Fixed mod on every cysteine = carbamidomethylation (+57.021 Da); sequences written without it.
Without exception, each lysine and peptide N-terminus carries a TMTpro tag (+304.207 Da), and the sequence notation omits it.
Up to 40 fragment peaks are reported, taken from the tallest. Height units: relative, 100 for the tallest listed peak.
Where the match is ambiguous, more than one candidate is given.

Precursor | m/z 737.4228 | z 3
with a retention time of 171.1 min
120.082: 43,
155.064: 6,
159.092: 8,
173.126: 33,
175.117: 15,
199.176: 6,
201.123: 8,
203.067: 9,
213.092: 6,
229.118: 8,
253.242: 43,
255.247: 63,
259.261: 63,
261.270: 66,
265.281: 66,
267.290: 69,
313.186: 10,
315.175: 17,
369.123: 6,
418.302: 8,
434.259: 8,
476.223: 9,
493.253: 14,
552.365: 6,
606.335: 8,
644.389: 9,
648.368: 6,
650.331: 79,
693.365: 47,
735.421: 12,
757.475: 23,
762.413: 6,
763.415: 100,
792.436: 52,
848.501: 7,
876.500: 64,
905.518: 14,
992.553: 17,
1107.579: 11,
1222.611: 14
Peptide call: IPELLAEGVVDSMTK (0.60)
Marked peaks: 757.48 -> b4+ | 644.39 -> b3+ | 418.30 -> b1+ | 552.37 -> y2+
Likely also present: ETDLLLDDSLVSLFGNR/3 at m/z 737.73, with 175.12 -> y1+ | 493.25 -> y4+ | 606.34 -> y5+ | 650.33 -> b3+ | 693.37 -> y6+ | 763.42 -> b4+ | 792.44 -> y7+ | 876.50 -> b5+ | 905.52 -> y8+ | 992.55 -> y9+ | 1107.58 -> y10+ | 1222.61 -> y11+

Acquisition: Derived from Cricetulus griseus. Recorded for this sample: run type: fraction series; strain: CHO-K1 GS; material: cells; extract: tryptic peptides, high pH reversed-phase fraction; fraction: fraction 3. Protein digestion was performed with trypsin. The instrument was timsTOF Pro.